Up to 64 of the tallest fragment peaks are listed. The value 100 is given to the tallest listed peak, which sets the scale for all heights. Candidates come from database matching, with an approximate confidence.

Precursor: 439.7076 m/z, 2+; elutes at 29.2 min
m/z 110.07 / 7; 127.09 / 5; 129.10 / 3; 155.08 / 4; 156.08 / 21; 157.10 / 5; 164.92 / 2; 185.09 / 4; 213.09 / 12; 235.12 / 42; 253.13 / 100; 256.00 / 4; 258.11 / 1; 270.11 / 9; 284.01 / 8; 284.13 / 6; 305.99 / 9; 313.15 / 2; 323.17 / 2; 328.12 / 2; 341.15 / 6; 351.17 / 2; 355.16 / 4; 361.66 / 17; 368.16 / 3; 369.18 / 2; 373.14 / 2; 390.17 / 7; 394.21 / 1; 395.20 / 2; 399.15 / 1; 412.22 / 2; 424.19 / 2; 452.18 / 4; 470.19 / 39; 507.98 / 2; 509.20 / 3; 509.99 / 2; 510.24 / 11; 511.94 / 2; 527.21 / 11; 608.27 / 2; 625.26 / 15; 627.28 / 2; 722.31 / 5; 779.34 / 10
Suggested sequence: VGPDAADPH (99%)
Modifications: none
Molecular formula: C37H55N11O14
Mass error: +8.7 ppm
Bond coverage: 7 of 8
Protein match: Synaptotagmin-3 (SYT3, Q9BQG1)
Measured neutral mass: 877.401 Da
Fragment assignments: imm H 110.07; internal GP-28 127.09; a2 129.10; internal GP 155.08; y1 156.08; b2 157.10; internal PD-28 185.09; internal PD 213.09; y2-18 235.12; y2 253.13; internal DAA 258.11; internal GPD 270.11; internal PDA 284.13; internal GPDA 341.15; b4-18 351.17; internal PDAA 355.16; y7^2 361.66; y3 368.16; b4 369.18; internal DAAD 373.14; y8^2 390.17; internal PDAAD 470.19; y5 510.24; b7-18 608.27; y6 625.26; y7 722.31; y8 779.34

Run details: The sample comes from Homo sapiens. These are HCD spectra.